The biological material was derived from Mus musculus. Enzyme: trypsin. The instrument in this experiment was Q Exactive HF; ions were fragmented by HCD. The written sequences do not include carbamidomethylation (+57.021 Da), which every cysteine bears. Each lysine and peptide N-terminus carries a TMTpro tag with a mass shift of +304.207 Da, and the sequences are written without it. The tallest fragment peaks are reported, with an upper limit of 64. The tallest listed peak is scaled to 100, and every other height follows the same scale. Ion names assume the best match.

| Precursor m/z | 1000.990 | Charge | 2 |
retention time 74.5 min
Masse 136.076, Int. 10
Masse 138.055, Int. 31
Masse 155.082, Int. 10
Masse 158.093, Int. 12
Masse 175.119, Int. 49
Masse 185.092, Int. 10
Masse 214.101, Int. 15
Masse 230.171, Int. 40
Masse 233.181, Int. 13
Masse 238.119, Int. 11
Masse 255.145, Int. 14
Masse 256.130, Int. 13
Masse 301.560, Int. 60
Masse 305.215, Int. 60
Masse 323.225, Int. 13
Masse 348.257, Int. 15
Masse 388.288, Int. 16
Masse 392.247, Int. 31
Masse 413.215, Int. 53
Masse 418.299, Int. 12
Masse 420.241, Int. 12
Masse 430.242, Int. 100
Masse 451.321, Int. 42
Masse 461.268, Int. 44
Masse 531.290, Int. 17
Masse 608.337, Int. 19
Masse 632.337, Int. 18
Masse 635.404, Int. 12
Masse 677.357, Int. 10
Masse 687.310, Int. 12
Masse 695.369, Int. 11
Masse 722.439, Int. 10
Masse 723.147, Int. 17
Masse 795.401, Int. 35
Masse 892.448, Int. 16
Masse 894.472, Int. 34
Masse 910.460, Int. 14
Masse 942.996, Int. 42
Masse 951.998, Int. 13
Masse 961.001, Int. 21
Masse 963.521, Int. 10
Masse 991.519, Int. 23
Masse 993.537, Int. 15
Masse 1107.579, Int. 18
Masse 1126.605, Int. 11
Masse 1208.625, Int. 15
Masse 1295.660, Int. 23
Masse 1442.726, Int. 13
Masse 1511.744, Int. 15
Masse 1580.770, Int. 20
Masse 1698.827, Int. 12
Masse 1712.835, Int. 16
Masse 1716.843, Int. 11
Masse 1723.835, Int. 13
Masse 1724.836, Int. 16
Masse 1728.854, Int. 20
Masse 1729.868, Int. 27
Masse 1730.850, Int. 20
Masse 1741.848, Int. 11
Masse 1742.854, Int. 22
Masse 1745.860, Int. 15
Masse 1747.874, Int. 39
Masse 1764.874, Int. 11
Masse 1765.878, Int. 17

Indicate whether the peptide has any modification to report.
Yes, the peptide bears phosphorylation on S2.

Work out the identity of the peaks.
y1 +R at 175.119; y4 +PGT at 430.242; y5 +T at 531.290; y6 +T at 632.337; y7 +Y at 795.401; y8 +V at 894.472; y9 +V at 993.537; y10 +N at 1107.579; y11 +T at 1208.625; y12 +S at 1295.660; y13 +F at 1442.726; b1 +S at 392.247; y1-NH3 at 158.093; y4-NH3 at 413.215; y14-H3PO4 at 1511.744; b2-H3PO4 at 461.268; b3-H3PO4 at 608.337; b4-H3PO4 at 695.369; b6-H3PO4 at 910.460; p-H3PO4^2+ at 951.998; internal PG at 155.082; internal TPG-H2O at 238.119; internal TPG at 256.130; Y immonium at 136.076; tag ion at 305.215

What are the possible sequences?
SS(+79.97)FSTNVVYTTPGTR - 0.99

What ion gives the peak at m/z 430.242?
mz=430.242; ion=y4; description=the last 4 residues (PGTR), charge 1+